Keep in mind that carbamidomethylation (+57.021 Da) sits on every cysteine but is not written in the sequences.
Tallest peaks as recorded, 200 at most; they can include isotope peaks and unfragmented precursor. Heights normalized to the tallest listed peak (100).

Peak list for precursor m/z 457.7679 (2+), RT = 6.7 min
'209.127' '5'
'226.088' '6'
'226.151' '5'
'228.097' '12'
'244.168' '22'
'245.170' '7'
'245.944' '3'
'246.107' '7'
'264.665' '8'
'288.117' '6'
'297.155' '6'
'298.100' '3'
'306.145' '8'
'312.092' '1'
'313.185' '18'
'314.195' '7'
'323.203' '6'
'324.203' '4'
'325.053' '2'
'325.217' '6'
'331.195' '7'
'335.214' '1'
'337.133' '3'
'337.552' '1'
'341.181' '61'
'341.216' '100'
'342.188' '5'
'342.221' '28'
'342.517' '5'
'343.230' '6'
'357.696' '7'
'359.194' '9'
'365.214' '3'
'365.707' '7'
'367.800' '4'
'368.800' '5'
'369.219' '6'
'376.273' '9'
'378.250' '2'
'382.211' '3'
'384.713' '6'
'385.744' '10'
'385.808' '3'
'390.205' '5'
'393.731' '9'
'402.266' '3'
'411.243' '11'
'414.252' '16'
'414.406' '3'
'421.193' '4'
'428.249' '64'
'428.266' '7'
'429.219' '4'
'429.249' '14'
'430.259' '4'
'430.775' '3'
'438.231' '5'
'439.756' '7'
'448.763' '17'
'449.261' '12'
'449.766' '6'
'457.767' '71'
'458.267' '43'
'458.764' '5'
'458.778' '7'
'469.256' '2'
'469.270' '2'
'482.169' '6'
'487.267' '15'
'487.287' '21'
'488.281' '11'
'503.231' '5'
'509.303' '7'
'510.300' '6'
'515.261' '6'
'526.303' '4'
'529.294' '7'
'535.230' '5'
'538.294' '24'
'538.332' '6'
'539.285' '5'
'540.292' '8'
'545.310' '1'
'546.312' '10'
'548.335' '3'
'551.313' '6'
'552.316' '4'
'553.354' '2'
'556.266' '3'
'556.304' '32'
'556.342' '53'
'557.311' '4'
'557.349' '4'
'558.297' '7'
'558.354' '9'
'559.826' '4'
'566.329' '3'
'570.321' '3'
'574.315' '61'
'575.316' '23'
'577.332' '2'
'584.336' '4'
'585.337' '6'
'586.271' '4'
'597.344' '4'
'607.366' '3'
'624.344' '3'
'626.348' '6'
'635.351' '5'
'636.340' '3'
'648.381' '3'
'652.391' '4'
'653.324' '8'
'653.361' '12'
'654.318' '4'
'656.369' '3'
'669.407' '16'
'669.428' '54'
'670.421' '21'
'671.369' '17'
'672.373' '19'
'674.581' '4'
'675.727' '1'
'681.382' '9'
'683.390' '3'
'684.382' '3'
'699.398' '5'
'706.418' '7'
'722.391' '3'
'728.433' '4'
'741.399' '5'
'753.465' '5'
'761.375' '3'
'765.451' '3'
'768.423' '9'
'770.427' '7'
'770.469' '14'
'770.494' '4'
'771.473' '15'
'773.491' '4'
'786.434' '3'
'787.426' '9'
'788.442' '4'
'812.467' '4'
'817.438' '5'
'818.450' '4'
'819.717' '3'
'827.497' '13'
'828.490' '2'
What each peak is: 341.216 is y3 | 457.767 is parent++ | 428.249 is y4 | 574.315 is b6 | 341.181 is b4-H2O | 669.428 is y6 | 556.342 is y5 | 458.267 is parent++ iso1 | 556.304 is b6-H2O | 342.221 is y3 iso1 | 575.316 is b6 iso1 | 244.168 is y2 | 487.287 is b5 | 313.185 is KSP internal | 448.763 is parent-H2O++ | 671.369 is b7 | 414.252 is y8++ | 429.249 is y4 iso1 | 770.469 is y7 | 827.497 is y8 | 653.361 is b7-H2O | 449.261 is parent-H2O++ iso1 | 228.097 is b3-H2O | 385.744 is y7++ | 359.194 is b4 | 768.423 is b8 | 245.170 is y2 iso1 | 246.107 is b3 | 331.195 is a4 | 538.332 is y5-H2O | 343.230 is TLK internal | 384.713 is b8++ | 449.766 is parent-H2O++ iso2 | 458.764 is parent++ iso2 | 557.311 is b6-H2O iso1 | 652.391 is y6-NH3 | 557.349 is y5 iso1 | 469.270 is b5-H2O | 335.214 is y6++
Rank 1: SGTLKSPPK
Estimated probability: 0.99
Mass error: -2.2 ppm; Cleavages seen: 8 of 8; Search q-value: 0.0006; Precursor neutral mass: 913.521 Da; Order not shown by the fragments: none

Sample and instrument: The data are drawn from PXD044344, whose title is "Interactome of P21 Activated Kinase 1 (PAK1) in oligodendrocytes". Species of origin: Rattus norvegicus. Proteolysis: trypsin. Note that the instrument was timsTOF Pro.